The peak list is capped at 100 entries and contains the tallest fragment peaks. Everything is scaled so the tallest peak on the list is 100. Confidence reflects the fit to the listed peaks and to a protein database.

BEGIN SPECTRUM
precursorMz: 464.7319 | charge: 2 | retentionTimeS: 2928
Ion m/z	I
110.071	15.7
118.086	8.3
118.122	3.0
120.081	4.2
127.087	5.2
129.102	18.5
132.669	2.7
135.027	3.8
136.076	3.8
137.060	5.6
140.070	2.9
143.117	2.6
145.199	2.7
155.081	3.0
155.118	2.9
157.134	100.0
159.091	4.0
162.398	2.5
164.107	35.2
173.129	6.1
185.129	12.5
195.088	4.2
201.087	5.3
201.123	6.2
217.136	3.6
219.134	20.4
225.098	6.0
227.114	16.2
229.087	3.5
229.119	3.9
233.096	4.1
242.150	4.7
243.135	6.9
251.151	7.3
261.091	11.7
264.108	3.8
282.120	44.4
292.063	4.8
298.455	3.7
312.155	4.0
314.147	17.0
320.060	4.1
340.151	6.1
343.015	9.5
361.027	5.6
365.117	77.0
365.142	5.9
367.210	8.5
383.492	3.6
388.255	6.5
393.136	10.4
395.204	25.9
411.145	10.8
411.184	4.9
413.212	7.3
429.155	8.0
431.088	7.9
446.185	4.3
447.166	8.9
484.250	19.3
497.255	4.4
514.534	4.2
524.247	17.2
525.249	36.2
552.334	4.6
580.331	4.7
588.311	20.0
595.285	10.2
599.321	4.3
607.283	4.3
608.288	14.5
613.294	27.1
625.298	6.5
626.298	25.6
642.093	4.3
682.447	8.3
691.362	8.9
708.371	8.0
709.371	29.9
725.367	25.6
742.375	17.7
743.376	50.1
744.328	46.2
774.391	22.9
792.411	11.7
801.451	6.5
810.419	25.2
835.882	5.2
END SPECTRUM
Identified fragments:
m/z 227.114: y(2)+ +HA
m/z 314.147: y(3)+ +S
m/z 413.212: y(4)+ +V
m/z 484.250: y(5)+ +A
m/z 613.294: y(6)+ +E
m/z 744.328: y(7)+ +M
m/z 185.129: b(2)+ +AL
m/z 395.204: y(4)-H2O+
m/z 595.285: y(6)-H2O+
m/z 157.134: a(2)+
m/z 110.071: immonium H
Matches:
  ALMEAVSHA - 99%
Modified residues: none
Elemental formula: C39H65N11O13S
Theoretical neutral mass: 927.4484 Da
Intensity explained: 27%
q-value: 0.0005
From protein: Brefeldin A-inhibited guanine nucleotide-exchange protein 2 (ARFGEF2, Q9Y6D5)
Protein positions: 869-877
Residues the ladder does not order: A1-L2, H8-A9

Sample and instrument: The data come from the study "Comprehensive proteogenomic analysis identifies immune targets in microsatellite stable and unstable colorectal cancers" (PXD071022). Source organism: Homo sapiens. Enzyme field: none; sample not digested. These spectra were measured on Orbitrap Ascend.